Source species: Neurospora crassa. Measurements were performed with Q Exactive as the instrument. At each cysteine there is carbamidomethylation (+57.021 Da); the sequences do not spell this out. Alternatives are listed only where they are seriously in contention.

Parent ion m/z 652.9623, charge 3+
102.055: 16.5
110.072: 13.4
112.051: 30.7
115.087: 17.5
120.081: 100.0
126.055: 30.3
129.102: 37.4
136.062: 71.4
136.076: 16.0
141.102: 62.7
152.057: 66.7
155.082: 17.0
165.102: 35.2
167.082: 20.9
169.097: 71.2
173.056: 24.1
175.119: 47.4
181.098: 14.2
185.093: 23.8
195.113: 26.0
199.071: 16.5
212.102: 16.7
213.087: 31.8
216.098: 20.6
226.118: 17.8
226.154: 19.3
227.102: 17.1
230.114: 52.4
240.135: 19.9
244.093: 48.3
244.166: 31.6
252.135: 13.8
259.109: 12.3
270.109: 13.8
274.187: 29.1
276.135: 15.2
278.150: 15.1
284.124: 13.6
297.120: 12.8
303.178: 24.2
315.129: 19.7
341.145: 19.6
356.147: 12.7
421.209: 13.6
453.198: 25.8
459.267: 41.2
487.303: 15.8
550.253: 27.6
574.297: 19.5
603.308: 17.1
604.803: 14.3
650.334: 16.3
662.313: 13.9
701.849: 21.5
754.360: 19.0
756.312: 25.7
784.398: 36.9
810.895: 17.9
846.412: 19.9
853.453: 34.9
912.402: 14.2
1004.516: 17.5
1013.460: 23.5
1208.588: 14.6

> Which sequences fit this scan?
DGAAAAPPPEEPS(+79.97)IDGVQR
Posterior probability: 0.99
Also possible: none in contention

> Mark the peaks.
ion	m/z
E immonium	102.055
b2+	173.056
y1+	175.119
a3+	216.098
int AAP	240.135
b3+	244.093
b4-H2O+	297.120
y2+	303.178
b4+	315.129
int PEE	356.147
int PPPE	421.209
int PPEE	453.198
y4+	459.267
int PPPEE	550.253
y5+	574.297
y11-H3PO4++	604.803
y13-H3PO4++	701.849
y8-H3PO4+	853.453
y11-H3PO4+	1208.588

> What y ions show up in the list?
y1, y2, y4 and y5.

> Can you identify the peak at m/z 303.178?
m/z 303.178 is assigned as y2+, that is, the last 2 residues (QR), charge 1+.

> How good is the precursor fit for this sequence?
Expected m/z 652.9615; deviation +1.3 ppm.